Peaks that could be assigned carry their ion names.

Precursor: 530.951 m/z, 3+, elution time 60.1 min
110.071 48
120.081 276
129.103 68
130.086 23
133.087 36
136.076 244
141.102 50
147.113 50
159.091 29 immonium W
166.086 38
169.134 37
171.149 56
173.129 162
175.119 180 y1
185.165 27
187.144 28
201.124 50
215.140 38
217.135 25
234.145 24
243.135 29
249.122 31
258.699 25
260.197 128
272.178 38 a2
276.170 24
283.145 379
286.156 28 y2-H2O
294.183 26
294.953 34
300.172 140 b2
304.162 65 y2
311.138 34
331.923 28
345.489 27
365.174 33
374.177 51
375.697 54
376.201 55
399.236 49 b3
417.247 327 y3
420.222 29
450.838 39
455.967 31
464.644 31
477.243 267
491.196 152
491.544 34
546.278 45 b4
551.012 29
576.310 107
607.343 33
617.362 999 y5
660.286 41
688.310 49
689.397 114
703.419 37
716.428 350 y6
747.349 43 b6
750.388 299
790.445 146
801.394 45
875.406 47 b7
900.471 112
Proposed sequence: LWVM[Oxidation]NSQVSLIER (prob. 99%)
Mods: oxidation on M4; Theoretical neutral mass: 1589.8236 Da; Source protein: Leucine-rich repeat-containing protein 4 (LRRC4, Q9HBW1); Location: 247-259; Observed mass: 1589.831 Da; Order not fixed by the main ion series: L1-W2, N5-S6, S9-L10

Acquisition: The specimen is from Homo sapiens. Cleavage enzyme: trypsin. MS/MS fragmentation: HCD.